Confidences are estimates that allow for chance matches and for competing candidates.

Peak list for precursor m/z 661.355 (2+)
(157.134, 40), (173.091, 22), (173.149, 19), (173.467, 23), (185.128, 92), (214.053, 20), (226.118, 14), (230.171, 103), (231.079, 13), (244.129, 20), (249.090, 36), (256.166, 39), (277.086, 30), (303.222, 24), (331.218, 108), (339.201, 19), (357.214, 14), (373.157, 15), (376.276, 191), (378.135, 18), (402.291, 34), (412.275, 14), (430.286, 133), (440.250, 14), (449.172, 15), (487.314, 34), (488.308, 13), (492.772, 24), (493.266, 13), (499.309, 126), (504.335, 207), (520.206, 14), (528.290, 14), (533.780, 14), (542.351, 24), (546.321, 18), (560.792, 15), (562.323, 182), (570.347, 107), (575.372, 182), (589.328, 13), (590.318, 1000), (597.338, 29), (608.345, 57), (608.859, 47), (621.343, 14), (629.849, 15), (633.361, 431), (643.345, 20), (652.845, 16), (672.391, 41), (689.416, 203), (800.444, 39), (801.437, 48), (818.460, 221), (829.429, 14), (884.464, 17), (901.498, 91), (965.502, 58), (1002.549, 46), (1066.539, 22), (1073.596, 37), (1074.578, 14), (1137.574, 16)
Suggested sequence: IAATM[+15.9949]ENAQK[+229.1629] 0.99
Theoretical neutral mass: 1320.6910 Da
Share of listed intensity explained: 40%
Taxon: Escherichia coli
Ions assigned: y1 +K[+229.1629] 376.276 | y2 +Q 504.335 | y3 +A 575.372 | y4 +N 689.416 | y5 +E 818.460 | y6 +M[+15.9949] 965.502 | y7 +T 1066.539 | y7++ 533.780 | y8 +A 1137.574 | b2 +IA 185.128 | b3 +A 256.166 | b4 +T 357.214 | y2-NH3 487.314 | y4-NH3 672.391 | y5-H2O 800.444 | y5-NH3 801.437 | y6-CH4SO 901.498 | y7-CH4SO 1002.549 | b4-H2O 339.201 | b5-CH4SO 440.250 | a2 157.134 | prec-NH3++ 652.845 | int AAT-H2O 226.118 | int AAT 244.129 | int TM[+15.9949]E 378.135 | int ATM[+15.9949]E 449.172 | intact tag 230.171

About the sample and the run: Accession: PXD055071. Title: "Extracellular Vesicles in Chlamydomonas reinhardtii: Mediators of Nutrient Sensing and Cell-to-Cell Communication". In terms of species, the sample is from Chlamydomonas reinhardtii. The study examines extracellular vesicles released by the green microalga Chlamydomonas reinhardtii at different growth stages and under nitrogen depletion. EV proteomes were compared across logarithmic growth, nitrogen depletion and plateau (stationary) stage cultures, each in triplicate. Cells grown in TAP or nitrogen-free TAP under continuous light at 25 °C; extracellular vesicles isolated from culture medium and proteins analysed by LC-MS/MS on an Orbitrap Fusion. Sample details: material: extracellular vesicles from culture medium. Proteins were subjected to digestion with trypsin. Precursors were fragmented using HCD; instrument: Orbitrap Fusion.